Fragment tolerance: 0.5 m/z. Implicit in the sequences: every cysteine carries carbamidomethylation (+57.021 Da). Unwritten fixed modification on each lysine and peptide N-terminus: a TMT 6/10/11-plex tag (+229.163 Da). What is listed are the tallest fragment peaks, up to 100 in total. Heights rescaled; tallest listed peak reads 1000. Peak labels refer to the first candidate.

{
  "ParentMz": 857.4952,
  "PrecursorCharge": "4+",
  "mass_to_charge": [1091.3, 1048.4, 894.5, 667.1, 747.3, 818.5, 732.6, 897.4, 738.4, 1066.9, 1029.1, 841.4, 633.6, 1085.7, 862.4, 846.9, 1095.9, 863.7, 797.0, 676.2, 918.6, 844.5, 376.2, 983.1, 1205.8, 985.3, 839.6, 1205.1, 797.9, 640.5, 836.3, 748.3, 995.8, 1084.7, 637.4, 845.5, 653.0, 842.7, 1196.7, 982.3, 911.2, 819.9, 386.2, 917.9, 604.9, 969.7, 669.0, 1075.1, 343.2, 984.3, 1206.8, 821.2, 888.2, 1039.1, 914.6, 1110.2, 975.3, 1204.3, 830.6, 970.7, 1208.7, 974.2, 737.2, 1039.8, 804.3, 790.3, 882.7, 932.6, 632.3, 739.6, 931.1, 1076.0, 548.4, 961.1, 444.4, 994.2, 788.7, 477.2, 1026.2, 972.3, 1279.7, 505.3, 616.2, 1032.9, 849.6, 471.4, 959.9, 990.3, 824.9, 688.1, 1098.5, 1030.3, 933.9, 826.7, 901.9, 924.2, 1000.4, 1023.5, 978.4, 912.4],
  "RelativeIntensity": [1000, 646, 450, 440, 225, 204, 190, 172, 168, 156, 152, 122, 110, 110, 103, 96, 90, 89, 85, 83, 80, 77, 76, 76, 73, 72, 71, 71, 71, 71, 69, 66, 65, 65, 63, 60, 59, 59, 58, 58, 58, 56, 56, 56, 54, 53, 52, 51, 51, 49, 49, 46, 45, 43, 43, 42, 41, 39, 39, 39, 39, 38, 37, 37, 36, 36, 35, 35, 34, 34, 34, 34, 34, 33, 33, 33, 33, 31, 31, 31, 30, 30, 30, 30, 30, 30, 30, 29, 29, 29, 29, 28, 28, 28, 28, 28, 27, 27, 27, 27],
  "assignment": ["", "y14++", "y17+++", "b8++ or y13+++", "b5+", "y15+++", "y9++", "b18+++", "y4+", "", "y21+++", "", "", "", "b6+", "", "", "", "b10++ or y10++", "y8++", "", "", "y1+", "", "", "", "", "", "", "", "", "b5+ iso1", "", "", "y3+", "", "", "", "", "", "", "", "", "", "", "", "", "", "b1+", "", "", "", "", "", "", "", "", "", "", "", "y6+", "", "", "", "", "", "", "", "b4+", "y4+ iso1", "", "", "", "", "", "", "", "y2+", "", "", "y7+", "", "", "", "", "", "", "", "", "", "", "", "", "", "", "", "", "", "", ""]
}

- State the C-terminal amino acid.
  Lysine (K).

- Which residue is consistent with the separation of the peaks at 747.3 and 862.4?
  The peaks are 115.1 apart, matching aspartate (D) with residue mass 115.0.

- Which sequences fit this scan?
  1) LTTSDDIKPYLEELAALKTCTK | 99%